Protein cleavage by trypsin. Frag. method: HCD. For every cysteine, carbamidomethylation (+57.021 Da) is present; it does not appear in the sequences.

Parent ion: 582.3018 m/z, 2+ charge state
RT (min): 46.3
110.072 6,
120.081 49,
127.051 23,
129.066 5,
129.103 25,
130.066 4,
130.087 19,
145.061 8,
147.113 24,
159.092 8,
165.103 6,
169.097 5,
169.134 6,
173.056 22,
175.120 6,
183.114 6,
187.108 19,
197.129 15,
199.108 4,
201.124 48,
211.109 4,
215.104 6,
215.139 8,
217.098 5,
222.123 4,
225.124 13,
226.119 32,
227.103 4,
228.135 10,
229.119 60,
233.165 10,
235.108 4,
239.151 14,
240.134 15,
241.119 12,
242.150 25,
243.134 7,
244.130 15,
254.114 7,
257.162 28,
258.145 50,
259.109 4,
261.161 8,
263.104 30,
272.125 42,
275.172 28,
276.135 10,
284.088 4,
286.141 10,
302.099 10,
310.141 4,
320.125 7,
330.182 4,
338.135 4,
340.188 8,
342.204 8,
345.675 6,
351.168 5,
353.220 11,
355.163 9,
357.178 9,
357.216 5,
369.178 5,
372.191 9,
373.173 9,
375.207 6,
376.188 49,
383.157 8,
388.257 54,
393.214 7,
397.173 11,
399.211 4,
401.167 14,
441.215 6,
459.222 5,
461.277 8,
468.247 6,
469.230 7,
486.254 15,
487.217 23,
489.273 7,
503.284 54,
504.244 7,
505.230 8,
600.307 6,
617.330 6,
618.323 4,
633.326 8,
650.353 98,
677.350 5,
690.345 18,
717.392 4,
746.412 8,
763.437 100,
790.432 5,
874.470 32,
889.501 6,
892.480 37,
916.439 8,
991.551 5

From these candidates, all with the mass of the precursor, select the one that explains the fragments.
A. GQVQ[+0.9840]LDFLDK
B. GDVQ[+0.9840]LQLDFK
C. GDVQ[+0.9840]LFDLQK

GDVQ[+0.9840]LFDLQK, labeled C. Matches (b and y ions) = 1 for A, 8 for B and 11 for C.

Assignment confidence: 0.99
What each peak is:
mz,ion
147.113,y1
275.172,y2
388.257,y3
503.284,y4
650.353,y5
763.437,y6
892.480,y7
991.551,y8
173.056,b2
272.125,b3
401.167,b4
129.103,y1-H2O
130.087,y1-NH3
257.162,y2-H2O
258.145,y2-NH3
486.254,y4-NH3
633.326,y5-NH3
746.412,y6-NH3
874.470,y7-H2O
254.114,b3-H2O
383.157,b4-H2O
145.061,a2
244.130,a3
373.173,a4
187.108,internal-DV-CO
201.124,internal-VQ[+0.9840]-CO
215.104,internal-DV
215.139,internal-Q[+0.9840]L-CO
229.119,internal-VQ[+0.9840]
233.165,internal-LF-CO
235.108,internal-FD-CO
242.150,internal-LQ
243.134,internal-Q[+0.9840]L
261.161,internal-LF
263.104,internal-FD
342.204,internal-VQ[+0.9840]L
357.178,internal-DLQ
376.188,internal-LFD
489.273,internal-VQ[+0.9840]LF
504.244,internal-FDLQ
505.230,internal-Q[+0.9840]LFD
120.081,imm(F)